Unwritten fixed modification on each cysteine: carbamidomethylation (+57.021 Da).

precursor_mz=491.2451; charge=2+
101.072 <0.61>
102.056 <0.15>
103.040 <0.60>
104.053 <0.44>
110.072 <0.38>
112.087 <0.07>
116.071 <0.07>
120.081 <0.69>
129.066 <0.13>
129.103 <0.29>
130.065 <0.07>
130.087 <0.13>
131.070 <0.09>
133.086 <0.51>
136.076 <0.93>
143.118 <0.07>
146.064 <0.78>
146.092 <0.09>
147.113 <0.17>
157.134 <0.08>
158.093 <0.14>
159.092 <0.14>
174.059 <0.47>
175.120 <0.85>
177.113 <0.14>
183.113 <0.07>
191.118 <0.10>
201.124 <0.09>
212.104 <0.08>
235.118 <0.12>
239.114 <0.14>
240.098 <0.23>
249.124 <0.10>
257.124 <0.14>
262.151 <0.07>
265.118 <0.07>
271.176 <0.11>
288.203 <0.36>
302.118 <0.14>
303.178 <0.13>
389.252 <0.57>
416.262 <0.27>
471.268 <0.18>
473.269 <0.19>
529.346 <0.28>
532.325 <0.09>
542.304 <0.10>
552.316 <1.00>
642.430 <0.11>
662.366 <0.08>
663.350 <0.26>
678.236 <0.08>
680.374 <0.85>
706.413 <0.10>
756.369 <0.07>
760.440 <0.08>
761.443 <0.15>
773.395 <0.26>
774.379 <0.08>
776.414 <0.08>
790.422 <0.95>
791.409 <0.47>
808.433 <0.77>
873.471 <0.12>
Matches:
1) [+42.0106]-MQQYTLR	99%
Modified residues: acetylation on the N-terminus; Calculated mass: 980.4750 Da; Error: +0.7 ppm; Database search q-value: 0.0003; Source protein: RNA-binding protein, putative (30M24.225, Q586R7); Protein positions: 1-7; Observed mass: 980.476 Da
Peak identities: y4 552.316 | y6-18 790.422 | Imm-Y 136.076 | y1 175.120 | y5 680.374 | a1 146.064 | y6 808.433 | Imm-Q 101.072 | y3 389.252 | y6-17 791.409 | b1 174.059 | Imm-M 104.053 | y2 288.203 | y5-17 663.350 | b2 302.118 | internal QQ 257.124 | y1-17 158.093 | y2-17 271.176 | y5-18 662.366 | Imm-R-17 112.087 | internal YT 265.118

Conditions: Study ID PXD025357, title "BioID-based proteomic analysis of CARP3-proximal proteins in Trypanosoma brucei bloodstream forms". This sample is of Trypanosoma brucei origin. Sample conditions: material: cells; time: bloodstream form. Proteins were cut into peptides with trypsin. Instrument | Q Exactive. Multiply charged fragments may be listed at their singly charged m/z, since the data were charge-deconvoluted.